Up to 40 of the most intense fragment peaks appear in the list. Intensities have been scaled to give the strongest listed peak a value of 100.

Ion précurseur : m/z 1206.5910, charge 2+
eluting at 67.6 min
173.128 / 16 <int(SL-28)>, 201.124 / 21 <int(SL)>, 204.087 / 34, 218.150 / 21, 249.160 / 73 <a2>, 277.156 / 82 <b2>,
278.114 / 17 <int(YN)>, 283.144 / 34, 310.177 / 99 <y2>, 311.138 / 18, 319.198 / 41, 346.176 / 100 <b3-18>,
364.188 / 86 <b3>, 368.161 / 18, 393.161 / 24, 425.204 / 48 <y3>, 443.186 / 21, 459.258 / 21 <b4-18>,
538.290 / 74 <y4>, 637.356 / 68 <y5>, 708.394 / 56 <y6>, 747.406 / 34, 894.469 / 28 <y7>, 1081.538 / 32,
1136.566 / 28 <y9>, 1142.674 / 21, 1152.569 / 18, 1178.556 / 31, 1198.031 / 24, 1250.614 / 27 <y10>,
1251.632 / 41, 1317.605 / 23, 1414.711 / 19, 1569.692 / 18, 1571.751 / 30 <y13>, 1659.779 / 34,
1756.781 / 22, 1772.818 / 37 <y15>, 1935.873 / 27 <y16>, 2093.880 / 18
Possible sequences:
1) LYSLYNSGTYNNQWAVLDYK [good]
Elemental formula: C112H158N26O34
Calculated mass: 2411.1434 Da
Precursor error: +10.0 ppm
Share of listed intensity explained: 63%
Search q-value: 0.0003
Neutral mass: 2411.167 Da
Order not shown by the fragments: L1-Y2, N6-S7, G8-Y10, N12-Q13, Y19-K20

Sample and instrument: The proteins were cleaved with trypsin. For these spectra the fragmentation method was HCD.